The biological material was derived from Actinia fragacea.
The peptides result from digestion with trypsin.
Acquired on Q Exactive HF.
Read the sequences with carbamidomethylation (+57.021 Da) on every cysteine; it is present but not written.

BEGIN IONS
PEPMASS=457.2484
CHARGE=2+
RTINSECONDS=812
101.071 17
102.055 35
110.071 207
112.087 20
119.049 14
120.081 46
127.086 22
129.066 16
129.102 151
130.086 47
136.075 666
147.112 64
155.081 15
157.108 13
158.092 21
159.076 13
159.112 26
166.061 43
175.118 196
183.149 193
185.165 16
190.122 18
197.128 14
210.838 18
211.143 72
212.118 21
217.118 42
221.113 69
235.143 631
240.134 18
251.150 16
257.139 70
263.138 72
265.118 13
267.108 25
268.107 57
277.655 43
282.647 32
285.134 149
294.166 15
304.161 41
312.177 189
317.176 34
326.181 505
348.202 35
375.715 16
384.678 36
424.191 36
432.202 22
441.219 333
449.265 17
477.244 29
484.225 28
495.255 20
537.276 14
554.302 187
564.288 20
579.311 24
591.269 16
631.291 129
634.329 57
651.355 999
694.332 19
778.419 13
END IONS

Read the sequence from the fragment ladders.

For the precursor at m/z 457.2484 in charge state 2+, the neutral mass is 912.482 Da.

y fragments, read from the C-terminus, starting with one water and one proton (19.018):
y1 175.118: +156.100 = R
y2 304.161: +129.043 = E
y3 441.219: +137.058 = H
y4 554.302: +113.083 = L/I
y5 651.355: +97.053 = P
Subtract the last y ion from the whole peptide (MH+): 262.13 = perhaps V + Y (order unknown)

From these steps alone: (262.13 Da)PLHER. L stands for leucine or isoleucine, which have the same mass.

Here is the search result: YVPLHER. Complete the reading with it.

262.13 Da is YV, whose residues add up to 262.132.
Calculated mass 912.482 Da; observed 912.482 Da.

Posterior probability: 0.99
Marked peaks: 102.055: imm E, 110.071: imm H, 112.087: imm R-17, 136.075: imm Y, 157.108: y1-18, 158.092: y1-17, 175.118: y1, 183.149: internal-PL-28, 197.128: internal-VP, 211.143: internal-PL, 235.143: a2, 251.150: internal-LH, 263.138: b2, 267.108: internal-HE, 277.655: y4(2+), 304.161: y2, 317.176: y5-18(2+), 326.181: y5(2+), 348.202: internal-PLH, 375.715: y6(2+), 424.191: y3-17, 441.219: y3, 477.244: internal-PLHE, 537.276: y4-17, 554.302: y4, 634.329: y5-17, 651.355: y5